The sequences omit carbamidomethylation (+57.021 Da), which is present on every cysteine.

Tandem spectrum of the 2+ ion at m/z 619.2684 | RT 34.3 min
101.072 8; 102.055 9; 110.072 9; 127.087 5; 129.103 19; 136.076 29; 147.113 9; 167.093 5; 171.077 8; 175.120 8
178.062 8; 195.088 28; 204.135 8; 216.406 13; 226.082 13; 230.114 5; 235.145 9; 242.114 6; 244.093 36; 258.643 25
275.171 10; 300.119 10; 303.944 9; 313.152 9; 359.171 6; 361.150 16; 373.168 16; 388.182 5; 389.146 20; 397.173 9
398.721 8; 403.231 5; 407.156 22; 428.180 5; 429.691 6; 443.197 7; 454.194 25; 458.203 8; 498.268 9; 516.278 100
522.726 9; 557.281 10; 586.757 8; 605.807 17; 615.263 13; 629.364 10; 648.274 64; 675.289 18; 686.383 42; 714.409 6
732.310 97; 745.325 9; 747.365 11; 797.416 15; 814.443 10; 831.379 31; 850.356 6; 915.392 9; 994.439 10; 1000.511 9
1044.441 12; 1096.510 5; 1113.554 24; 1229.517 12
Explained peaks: 175.120: y1, 675.289: y5, 732.310: y6, 831.379: y7, 994.439: y8, 244.093: b2, 407.156: b3, 226.082: b2-18, 389.146: b3-18, 102.055: a1, 136.076: imm(Y)
Candidates:
- ENYVGPNCER, 99%
Molecular formula: C50H76N16O19S; Calculated monoisotopic mass: 1236.5193 Da; Mass error: +2.4 ppm; Bond coverage: 5 of 9; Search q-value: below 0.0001; From protein: Laminin subunit alpha-4 (Lama4, P97927); Protein positions: 159-168; Measured neutral mass: 1236.522 Da; Order taken from the database: E1-N2, P6-E9

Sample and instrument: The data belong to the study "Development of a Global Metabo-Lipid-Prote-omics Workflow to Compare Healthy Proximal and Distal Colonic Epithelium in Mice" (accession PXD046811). The sample was sourced from Mus musculus. Sample details: genotype: wild type; health: healthy. Peptides were produced with trypsin as the protease. Mass spectrometer Q Exactive HF-X, fragmentation HCD.